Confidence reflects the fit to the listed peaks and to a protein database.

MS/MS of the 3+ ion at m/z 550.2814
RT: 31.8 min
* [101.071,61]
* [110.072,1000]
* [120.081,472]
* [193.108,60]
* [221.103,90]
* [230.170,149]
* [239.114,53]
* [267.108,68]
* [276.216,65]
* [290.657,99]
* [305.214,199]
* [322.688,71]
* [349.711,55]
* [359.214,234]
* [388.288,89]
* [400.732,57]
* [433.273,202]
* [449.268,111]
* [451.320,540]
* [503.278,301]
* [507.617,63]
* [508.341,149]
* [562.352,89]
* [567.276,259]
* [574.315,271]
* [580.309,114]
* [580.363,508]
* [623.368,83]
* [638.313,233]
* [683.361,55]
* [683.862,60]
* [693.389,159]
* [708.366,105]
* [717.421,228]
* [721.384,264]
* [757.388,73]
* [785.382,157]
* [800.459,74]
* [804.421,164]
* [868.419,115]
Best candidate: [TMTpro]-M[Oxidation]DAFM[Oxidation]HEK[TMTpro]
Conf.: firm, 99%
Modifications: a TMTpro tag on the N-terminus, oxidation on M1, oxidation on M5 and a TMTpro tag on K8
Calculated mass: 1647.8246 Da
Precursor error: -1.3 ppm
Explained intensity: 71%
Bonds covered: 6 of 7
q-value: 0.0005
Protein: Deoxyhypusine synthase (DHPS, P49366)
Residues: 359-366
Neutral mass: 1647.822 Da
Residues whose order the peaks leave open: M1-D2
Assignments:
y1 451.320
y2 580.363
y3 717.421
y3^2 359.214
b2 567.276
b3 638.313
b4 785.382
y2-H2O 562.352
y4-CH4SO 800.459
b2-CH4SO 503.278
b3-CH4SO 574.315
b4-CH4SO 721.384
b5-CH4SO 868.419
a4 757.388
HE-CO internal 239.114
HE internal 267.108
imm H 110.072
imm F 120.081
intact tag 305.214

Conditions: Organism: Homo sapiens. The sample was digested using trypsin. Run on Q Exactive, fragmented with HCD.